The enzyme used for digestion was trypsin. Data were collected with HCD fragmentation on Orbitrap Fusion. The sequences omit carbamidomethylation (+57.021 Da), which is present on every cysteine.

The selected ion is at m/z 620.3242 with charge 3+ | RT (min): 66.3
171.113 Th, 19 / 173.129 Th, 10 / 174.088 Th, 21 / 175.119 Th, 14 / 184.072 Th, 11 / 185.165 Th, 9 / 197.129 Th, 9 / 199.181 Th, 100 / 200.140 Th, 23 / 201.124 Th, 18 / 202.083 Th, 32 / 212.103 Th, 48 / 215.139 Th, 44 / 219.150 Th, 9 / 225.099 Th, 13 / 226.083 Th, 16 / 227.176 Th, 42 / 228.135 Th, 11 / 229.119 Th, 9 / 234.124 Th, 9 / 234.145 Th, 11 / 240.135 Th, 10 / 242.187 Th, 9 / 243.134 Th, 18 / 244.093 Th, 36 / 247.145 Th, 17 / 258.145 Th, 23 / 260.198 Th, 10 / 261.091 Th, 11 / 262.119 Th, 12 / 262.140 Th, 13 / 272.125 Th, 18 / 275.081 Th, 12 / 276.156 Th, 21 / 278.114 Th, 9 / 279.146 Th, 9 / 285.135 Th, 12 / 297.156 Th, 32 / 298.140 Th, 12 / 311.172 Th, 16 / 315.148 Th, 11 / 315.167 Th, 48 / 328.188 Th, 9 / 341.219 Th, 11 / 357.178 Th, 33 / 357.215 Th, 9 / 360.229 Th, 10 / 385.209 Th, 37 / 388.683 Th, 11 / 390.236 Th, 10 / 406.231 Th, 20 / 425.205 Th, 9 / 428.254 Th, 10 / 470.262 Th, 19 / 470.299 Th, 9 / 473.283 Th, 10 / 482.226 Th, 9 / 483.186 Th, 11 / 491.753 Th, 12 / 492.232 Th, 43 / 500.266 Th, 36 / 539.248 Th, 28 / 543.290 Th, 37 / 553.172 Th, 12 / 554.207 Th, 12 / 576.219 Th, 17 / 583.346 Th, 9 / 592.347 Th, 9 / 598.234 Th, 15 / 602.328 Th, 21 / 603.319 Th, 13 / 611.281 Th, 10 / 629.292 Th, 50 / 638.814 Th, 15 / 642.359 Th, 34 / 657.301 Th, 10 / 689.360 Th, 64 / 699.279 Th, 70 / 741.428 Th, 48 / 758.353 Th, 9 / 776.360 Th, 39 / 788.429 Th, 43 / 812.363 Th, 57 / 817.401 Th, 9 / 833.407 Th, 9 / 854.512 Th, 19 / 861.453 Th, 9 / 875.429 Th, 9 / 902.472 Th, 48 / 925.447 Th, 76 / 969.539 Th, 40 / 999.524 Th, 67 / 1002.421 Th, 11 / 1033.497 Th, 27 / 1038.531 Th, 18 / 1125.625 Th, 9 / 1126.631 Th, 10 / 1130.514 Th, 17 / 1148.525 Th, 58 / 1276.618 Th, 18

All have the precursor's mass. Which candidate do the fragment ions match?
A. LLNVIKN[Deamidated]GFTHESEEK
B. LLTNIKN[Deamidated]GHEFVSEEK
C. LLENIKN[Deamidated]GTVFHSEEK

Selected: C, LLENIKN[Deamidated]GTVFHSEEK.

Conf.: 98%
Identified fragments: 276.156 -> y2, 492.232 -> y4, 629.292 -> y5, 315.148 -> y5++, 776.360 -> y6, 388.683 -> y6++, 875.429 -> y7, 1033.497 -> y9, 1148.525 -> y10, 1276.618 -> y11, 638.814 -> y11++, 227.176 -> b2, 470.262 -> b4, 583.346 -> b5, 258.145 -> y2-H2O, 611.281 -> y5-H2O, 758.353 -> y6-H2O, 1130.514 -> y10-H2O, 199.181 -> a2, 357.178 -> internal-LEN, 357.215 -> internal-IKN[Deamidated], 483.186 -> internal-HSEE